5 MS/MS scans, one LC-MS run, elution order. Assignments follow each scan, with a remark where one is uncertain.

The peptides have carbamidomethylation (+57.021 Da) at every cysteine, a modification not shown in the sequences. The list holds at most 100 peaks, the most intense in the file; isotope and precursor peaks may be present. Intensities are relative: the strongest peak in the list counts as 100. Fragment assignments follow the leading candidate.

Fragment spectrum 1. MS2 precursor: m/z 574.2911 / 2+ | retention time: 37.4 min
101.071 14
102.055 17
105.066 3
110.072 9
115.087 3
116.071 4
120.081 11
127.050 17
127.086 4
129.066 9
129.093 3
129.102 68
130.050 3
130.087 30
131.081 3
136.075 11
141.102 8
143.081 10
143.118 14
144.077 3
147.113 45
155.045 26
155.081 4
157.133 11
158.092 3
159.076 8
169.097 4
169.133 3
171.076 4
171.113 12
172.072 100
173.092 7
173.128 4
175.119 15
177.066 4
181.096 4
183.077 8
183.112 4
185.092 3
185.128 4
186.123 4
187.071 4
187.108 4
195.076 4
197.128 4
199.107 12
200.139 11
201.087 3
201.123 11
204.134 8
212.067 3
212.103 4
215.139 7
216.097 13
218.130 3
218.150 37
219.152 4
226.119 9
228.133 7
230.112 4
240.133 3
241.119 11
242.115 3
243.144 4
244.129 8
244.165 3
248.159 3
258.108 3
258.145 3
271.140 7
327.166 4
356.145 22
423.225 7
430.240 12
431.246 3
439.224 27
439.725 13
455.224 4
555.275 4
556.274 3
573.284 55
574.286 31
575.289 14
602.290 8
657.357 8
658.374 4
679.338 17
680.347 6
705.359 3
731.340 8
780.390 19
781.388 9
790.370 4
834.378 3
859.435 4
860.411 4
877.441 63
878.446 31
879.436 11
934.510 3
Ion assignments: imm. Q 101.07, imm. E 102.06, imm. F 120.08, y1-H2O 129.10, y1-NH3 130.09, a2 144.08, y1 147.11, b2-NH3 155.05, b2 172.07, internal TGA-H2O 212.10, internal TGA 230.11, a3 243.14, y2-H2O 258.15, b3 271.14, internal PTGA 327.17, y3 423.23, y8++ 439.22, y8++ 13C 439.73, internal PTGAQ 455.22, parent++ 574.29, internal PTGAQF 602.29, y6 679.34, y6 13C 680.35, y7 780.39, y7 13C 781.39, y8-H2O 859.44, y8-NH3 860.41, y8 877.44, y8 13C 878.45
Leading candidate: GNVPTGAQFEK
Conf.: 0.90
Not ruled out: none close
Chemical formula: C50H78N14O17

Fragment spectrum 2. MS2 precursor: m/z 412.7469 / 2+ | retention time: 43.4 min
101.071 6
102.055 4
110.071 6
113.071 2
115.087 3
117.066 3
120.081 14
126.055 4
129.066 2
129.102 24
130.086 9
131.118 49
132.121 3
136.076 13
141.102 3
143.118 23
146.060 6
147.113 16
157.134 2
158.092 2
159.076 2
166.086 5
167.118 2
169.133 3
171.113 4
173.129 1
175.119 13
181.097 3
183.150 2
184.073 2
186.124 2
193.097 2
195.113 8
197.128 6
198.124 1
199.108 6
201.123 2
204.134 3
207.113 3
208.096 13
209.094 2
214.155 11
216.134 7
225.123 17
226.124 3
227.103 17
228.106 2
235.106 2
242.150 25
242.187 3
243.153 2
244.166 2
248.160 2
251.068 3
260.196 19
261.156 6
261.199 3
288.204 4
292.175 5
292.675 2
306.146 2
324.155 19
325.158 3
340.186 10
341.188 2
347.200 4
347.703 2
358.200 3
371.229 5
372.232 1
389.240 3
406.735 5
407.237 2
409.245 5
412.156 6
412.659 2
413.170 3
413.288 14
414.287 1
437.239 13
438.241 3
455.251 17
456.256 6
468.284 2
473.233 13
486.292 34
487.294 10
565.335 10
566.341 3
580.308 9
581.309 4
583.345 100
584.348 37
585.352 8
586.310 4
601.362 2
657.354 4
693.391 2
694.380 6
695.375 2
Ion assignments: imm. Q 101.07, imm. E 102.06, y1-H2O 129.10, y1-NH3 130.09, y1 147.11, a2 214.16, b2-NH3 225.12, b2-NH3 13C 226.12, b2 242.15, y2-H2O 242.19, b2 13C 243.15, y2 260.20, y2 13C 261.20, y5++ 292.18, y5++ 13C 292.68, internal PPE-H2O 306.15, internal PPE 324.16, internal PPE 13C 325.16, internal PEL 340.19, internal PEL 13C 341.19, y6-H2O++ 347.20, y6-H2O++ 13C 347.70, y3-H2O 371.23, y3-H2O 13C 372.23, y3 389.24, internal PPEL 437.24, internal PPEL 13C 438.24, y4-H2O 468.28, y4 486.29, y4 13C 487.29, y5-H2O 565.34, y5-H2O 13C 566.34, y5 583.35, y5 13C 584.35, y5 13C2 585.35, y6-H2O 693.39, y6-NH3 694.38
Leading candidate: IQPPELK
Conf.: 0.90
Not ruled out: none close
Chemical formula: C38H65N9O11

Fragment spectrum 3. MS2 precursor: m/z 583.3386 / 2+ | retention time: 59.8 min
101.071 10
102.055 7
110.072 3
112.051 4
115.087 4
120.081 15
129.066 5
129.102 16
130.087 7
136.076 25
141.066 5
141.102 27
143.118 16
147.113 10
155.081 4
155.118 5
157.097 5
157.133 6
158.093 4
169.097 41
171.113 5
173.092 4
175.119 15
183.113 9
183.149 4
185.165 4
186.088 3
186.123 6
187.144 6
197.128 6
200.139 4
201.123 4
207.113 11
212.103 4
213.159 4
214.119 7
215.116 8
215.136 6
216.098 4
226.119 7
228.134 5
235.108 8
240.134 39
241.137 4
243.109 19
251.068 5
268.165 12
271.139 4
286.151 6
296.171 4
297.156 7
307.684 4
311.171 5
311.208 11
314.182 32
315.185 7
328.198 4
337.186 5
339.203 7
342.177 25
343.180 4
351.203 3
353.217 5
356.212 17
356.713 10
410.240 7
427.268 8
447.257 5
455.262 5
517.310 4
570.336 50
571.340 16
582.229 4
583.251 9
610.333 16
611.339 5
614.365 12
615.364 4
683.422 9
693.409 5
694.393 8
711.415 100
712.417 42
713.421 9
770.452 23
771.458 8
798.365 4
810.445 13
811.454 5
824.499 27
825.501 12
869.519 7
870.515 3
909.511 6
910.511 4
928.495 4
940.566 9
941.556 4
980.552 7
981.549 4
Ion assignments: a2 101.07, b2 129.07, a3 158.09, y1 175.12, b3 186.09, internal GGV 214.12, a4 215.12, internal PGA 226.12, b4 243.11, y6++ 307.68, a5 314.18, a5 13C 315.19, b5 342.18, b5 13C 343.18, y7++ 356.21, y7++ 13C 356.71, a6 427.27, b6 455.26, y5 517.31, y6 614.37, y6 13C 615.36, y7-H2O 693.41, y7-NH3 694.39, y7 711.42, y7 13C 712.42, y7 13C2 713.42, y8 824.50, y8 13C 825.50
Leading candidate: GAGGVIPPGATLR
Conf.: 0.98
Not ruled out: none close
Chemical formula: C51H88N16O15

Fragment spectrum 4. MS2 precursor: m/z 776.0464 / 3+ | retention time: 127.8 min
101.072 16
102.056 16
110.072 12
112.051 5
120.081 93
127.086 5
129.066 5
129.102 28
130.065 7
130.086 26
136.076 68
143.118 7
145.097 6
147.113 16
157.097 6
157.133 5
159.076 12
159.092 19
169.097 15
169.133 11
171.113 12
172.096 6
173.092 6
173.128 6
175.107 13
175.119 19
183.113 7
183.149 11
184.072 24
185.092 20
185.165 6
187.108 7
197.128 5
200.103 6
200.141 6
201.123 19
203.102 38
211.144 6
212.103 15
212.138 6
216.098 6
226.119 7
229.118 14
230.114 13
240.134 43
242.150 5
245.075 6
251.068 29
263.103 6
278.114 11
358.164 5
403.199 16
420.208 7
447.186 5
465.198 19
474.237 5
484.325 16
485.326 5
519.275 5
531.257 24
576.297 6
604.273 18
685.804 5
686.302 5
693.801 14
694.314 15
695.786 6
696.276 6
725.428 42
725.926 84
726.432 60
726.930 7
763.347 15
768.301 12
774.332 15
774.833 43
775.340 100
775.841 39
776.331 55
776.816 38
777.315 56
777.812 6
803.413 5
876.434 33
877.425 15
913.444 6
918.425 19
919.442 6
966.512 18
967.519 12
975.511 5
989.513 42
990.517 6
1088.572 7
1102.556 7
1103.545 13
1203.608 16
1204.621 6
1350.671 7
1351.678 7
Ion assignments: none
Leading candidate: unassigned
Some peaks fit a peptide that may have been co-isolated: TTFDVIIEDVASDK, charge 2, m/z 776.89; its peaks: y1 147.11, b2 203.10, y4 420.21, b4 465.20, y5 519.28, y7 763.35, y8 876.43, y9 989.51, y11 1203.61, y12 1350.67

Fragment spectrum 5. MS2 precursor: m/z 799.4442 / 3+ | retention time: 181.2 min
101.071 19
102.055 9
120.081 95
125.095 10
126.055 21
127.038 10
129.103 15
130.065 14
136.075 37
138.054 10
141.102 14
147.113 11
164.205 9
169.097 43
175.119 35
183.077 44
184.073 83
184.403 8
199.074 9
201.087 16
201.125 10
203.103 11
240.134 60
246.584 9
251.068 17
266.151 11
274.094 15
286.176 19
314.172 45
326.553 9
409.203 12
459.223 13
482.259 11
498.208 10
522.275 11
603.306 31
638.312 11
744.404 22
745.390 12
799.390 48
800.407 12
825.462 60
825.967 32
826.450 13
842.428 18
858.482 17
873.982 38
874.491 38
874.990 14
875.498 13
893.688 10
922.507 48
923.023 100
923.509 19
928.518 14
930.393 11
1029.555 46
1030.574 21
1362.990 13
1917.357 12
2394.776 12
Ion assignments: imm. Q 101.07, a1 102.06, y1 175.12, b2-H2O 183.08, b2 201.09, internal PAA 240.13, internal APP 266.15, a3 286.18, b3 314.17, internal PPVD 409.20, b5 482.26, y6 744.40, y15++ 825.46, y15++ 13C 825.97, b9-H2O 826.45, y16++ 873.98, y16++ 13C 874.49, y16++ 13C2 874.99, y16++ 13C3 875.50, y17++ 922.51, y8 928.52, y9 1029.56
Leading candidate: (ac)-SALPAAPPPPVDLVTALQEQLAR
Conf.: 0.90
Not ruled out: none close
Chemical formula: C108H178N28O33

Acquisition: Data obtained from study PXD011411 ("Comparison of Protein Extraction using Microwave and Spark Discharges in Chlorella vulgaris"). The biological material was derived from Chlorella vulgaris. Sample conditions: material: whole cells; treatment: spark discharge; extract: pellet; time: directly processed. Digestion was done with trypsin. Recorded with HCD fragmentation (instrument: Q Exactive).